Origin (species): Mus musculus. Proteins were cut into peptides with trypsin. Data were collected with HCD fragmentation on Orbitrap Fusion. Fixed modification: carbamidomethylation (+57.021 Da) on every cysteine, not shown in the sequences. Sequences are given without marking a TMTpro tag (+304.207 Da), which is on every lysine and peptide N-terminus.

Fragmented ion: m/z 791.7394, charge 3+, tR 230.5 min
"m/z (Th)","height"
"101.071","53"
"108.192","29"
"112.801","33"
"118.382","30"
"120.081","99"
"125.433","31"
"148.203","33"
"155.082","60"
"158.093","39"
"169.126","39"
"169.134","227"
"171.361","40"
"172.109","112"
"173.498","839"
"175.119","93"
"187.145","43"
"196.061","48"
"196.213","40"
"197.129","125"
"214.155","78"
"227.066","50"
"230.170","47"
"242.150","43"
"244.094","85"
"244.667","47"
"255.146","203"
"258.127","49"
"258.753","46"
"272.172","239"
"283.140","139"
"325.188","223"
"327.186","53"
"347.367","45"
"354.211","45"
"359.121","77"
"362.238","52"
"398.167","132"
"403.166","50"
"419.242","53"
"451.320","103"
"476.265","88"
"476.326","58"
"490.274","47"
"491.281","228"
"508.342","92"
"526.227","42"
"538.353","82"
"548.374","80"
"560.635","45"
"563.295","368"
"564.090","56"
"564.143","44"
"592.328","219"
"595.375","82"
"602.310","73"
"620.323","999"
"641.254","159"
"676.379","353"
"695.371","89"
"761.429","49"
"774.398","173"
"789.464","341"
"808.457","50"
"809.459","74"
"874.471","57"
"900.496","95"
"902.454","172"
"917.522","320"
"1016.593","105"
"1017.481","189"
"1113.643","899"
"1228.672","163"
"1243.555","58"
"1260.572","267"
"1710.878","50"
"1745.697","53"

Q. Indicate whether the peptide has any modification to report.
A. Nope.

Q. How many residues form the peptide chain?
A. A total of 19 residues.

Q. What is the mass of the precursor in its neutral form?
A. Computed: 2372.196 Da. Method: (m/z − 1.00728) × 3.

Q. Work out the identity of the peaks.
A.
y1 +R: 175.119
y2 +P: 272.172
y3 +F: 419.242
y4 +G: 476.265
y5 +S: 563.295
y6 +L: 676.379
y7 +L: 789.464
y8 +Q: 917.522
y9 +V: 1016.593
y10 +P: 1113.643
y11 +D: 1228.672
b1 +G: 362.238
b2 +E: 491.281
b3 +E: 620.323
b5 +PG: 774.398
b6 +Q: 902.454
b7 +D: 1017.481
b9 +QD: 1260.572
y1-NH3: 158.093
y2-NH3: 255.146
y8-NH3: 900.496
b3-H2O: 602.310
b9-NH3: 1243.555
a3: 592.328
int(PG): 155.082
int(PV-CO): 169.134
int(PV): 197.129
int(QL-CO): 214.155
int(QL): 242.150
int(QD): 244.094
int(PGQ): 283.140
int(PVQ): 325.188
int(DQD): 359.121
int(PGQD): 398.167
int(PGQDQ): 526.227
int(PGQDQD): 641.254
imm(Q): 101.071
imm(F): 120.081

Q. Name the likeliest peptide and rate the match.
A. GEEPGQDQDPVQLLSGFPR (secure)

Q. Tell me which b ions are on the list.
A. b1, b2, b3, b5, b6, b7 and b9.

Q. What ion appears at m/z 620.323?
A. Identity of m/z 620.323: b3 - the first 3 residues (GEE), charge 1+.